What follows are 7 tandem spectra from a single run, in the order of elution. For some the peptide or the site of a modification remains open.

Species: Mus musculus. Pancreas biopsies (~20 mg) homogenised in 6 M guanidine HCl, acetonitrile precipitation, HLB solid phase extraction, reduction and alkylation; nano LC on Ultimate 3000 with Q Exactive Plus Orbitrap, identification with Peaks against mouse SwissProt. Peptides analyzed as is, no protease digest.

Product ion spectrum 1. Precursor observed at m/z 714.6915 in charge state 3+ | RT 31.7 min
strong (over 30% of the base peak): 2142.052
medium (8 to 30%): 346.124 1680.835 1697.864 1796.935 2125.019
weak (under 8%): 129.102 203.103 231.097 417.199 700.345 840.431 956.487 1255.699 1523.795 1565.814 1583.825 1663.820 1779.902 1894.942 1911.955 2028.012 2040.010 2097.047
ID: TEDVPETDARVVGGAEARRN
Match confidence: 0.60
Also possible: none of these (0.40)
Neutral mass: 2141.053 Da
Explained peaks:
ion	m/z
a2	203.103
b2	231.097
b3	346.124
y16-H2O 2+	840.431
y18 2+	956.487
y12	1255.699
y16-NH3	1680.835
y16	1697.864
y17-NH3	1779.902
y17	1796.935
y18-NH3	1894.942
y18	1911.955
p	2142.052

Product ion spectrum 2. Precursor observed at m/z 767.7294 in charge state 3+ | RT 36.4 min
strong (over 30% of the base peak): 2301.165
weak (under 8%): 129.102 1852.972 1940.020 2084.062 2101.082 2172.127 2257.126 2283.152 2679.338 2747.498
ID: [Acetyl]-SAGSSC[Carbamidomethyl]SQTPSRAIPTRRVALG
Match confidence: 0.60
Also possible: none of these (0.40)
Neutral mass: 2300.166 Da
Explained peaks:
ion	m/z
y17-NH3	1852.972
y18-NH3	1940.020
y20-NH3	2084.062
y20	2101.082
y21	2172.127
p	2301.165

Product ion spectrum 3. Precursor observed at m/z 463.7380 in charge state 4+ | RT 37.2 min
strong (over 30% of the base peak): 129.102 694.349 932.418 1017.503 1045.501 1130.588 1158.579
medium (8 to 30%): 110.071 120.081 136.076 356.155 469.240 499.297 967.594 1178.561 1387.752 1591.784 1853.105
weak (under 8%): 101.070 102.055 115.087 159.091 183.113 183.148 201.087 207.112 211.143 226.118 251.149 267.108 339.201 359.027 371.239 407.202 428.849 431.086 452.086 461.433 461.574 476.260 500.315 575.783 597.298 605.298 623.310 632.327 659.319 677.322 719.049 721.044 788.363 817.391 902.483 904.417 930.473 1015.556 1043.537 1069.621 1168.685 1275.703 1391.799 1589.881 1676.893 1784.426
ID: DRSASRDSGLLPQIHEA
Match confidence: 0.90
Also possible: none close
Modified residues: none | Source protein: CUB and zona pellucida-like domain-containing protein 1 (Cuzd1, P70412) | Organism: Mus musculus | Neutral mass: 1850.923 Da
Explained peaks:
ion	m/z
imm(Q)	101.070
imm(E)	102.055
imm(H)	110.071
y2-H2O	201.087
y4-H2O 2+	226.118
internal-LPQ	339.201
y3	356.155
y4	469.240
internal-PQIH	476.260
y5	597.298
y6-NH3	677.322
y6	694.349
b7	788.363
a9	904.417
b9	932.418
a10	1017.503
b10	1045.501
a11	1130.588
b11	1158.579

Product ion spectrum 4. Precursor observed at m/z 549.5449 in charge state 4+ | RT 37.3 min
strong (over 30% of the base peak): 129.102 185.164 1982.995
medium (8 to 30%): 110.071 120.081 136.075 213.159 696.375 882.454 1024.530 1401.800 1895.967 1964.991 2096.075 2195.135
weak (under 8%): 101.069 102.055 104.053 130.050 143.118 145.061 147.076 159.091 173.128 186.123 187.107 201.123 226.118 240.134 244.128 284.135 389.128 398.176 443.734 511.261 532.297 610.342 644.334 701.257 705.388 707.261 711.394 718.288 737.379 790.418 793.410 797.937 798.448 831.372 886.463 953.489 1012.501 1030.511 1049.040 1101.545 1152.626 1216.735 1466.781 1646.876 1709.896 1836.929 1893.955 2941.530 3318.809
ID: VLSGEDKSNIKAAWGKIGGHGA
Match confidence: 0.99
Also possible: none close
Modified residues: none | Neutral mass: 2194.150 Da
Explained peaks:
ion	m/z
imm(E)	102.055
imm(H)	110.071
internal-SG	145.061
y2	147.076
imm(W)	159.091
internal-LS-CO	173.128
a2	185.164
internal-GK	186.123
internal-LS	201.123
b2	213.159
internal-DK	244.128
y3	284.135
internal-SGED	389.128
y5	398.176
y6	511.261
y16 3+	532.297
y8	696.375
y16 2+	797.937
y9	882.454
y10	953.489
y11	1024.530
y12	1152.626
y15	1466.781
y17	1709.896
y19	1895.967
y20-H2O	1964.991
y20	1982.995
y21	2096.075

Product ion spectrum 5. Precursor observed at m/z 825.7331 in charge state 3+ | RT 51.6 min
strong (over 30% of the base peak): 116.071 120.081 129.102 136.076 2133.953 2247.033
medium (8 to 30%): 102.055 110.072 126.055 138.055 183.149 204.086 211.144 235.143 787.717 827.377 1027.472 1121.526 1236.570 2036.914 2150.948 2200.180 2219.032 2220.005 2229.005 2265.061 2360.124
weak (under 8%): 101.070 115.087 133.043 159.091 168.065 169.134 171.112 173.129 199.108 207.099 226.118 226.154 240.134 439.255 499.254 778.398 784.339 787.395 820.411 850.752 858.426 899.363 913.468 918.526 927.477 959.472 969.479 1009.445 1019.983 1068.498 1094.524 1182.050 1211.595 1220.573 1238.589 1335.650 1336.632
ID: LPLDDDDDKIVGGYTC[Carbamidomethyl]QRNALP
Match confidence: 0.99
Also possible: none close
Modified residues: carbamidomethylation on C16 | Source protein: trypsin (Prss3b, Q9CPN9) | Organism: Mus musculus | Neutral mass: 2474.177 Da
Explained peaks:
ion	m/z
imm(Q)	101.070
y1	116.071
imm(C(cam))	133.043
imm(Y)	136.076
a2	183.149
b2	211.144
b4	439.255
b7	784.339
y7	858.426
b8	899.363
y8	959.472
b9-H2O	1009.445
y11	1236.570
y12	1335.650
b13-NH3	1336.632
y18	2036.914
y19-H2O	2133.953
a20	2219.032
b20-H2O	2229.005
b20	2247.033
y20	2265.061
b21	2360.124

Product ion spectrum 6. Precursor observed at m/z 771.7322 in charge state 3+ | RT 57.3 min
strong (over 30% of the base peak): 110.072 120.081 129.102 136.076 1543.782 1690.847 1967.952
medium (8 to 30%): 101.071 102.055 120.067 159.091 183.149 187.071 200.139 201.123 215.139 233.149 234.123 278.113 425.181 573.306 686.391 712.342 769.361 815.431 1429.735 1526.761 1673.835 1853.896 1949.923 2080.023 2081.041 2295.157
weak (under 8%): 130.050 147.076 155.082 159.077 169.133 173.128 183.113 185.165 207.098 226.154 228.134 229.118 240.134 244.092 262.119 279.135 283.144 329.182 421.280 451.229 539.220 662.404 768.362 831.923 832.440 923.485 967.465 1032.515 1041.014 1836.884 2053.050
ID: KAEMIIEKNTDGVNFYNILT
Match confidence: 0.99
Also possible: none close
Modified residues: none | Source protein: Retinoid-inducible serine carboxypeptidase (Scpep1, Q920A5) | Organism: Mus musculus | Neutral mass: 2312.175 Da
Explained peaks:
ion	m/z
y1-H2O	102.055
y1	120.067
imm(F)	120.081
imm(Y)	136.076
b2-NH3	183.113
b2	200.139
y2-H2O	215.139
internal-NI	228.134
y2	233.149
internal-NF-CO	234.123
internal-NF	262.119
internal-YN	278.113
b3	329.182
internal-NFY	425.181
b5	573.306
b6	686.391
b7	815.431
b18-NH3 2+	1032.515
b18 2+	1041.014
b13	1429.735
b14-NH3	1526.761
b14	1543.782
b15-NH3	1673.835
b15	1690.847
b16-NH3	1836.884
b16	1853.896
b17-H2O	1949.923
b17	1967.952
a18	2053.050
b18	2081.041

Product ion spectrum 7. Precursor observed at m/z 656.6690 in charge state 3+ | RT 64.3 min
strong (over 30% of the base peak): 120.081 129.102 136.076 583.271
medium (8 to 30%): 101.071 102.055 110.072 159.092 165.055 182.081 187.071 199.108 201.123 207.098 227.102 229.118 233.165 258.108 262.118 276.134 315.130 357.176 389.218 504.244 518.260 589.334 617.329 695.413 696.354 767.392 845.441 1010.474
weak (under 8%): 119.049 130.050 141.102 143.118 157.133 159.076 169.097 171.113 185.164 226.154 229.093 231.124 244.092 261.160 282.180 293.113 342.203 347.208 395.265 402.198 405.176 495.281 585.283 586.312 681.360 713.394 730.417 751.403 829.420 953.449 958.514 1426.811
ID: IFQEVIDLGGEAIKGSEY
Match confidence: 0.99
Also possible: none close
Modified residues: none | Neutral mass: 1966.985 Da
Explained peaks:
ion	m/z
imm(Q)	101.071
imm(E)	102.055
imm(F)	120.081
imm(Y)	136.076
internal-LG-CO	143.118
internal-GE-CO	159.076
internal-LG	171.113
y1	182.081
internal-GE	187.071
internal-EV-CO	201.123
internal-EV	229.118
a2	233.165
internal-GGE	244.092
internal-QE	258.108
b2	261.160
internal-FQ	276.134
y2-H2O	293.113
internal-GGEA	315.130
internal-EVI	342.203
internal-QEV	357.176
b3	389.218
internal-KGSE	402.198
internal-FQE	405.176
internal-FQEV	504.244
b4	518.260
y5	583.271
a5	589.334
b5	617.329
y6	696.354
b6	730.417
y7	767.392
b7	845.441
y9	953.449
b8	958.514
y10	1010.474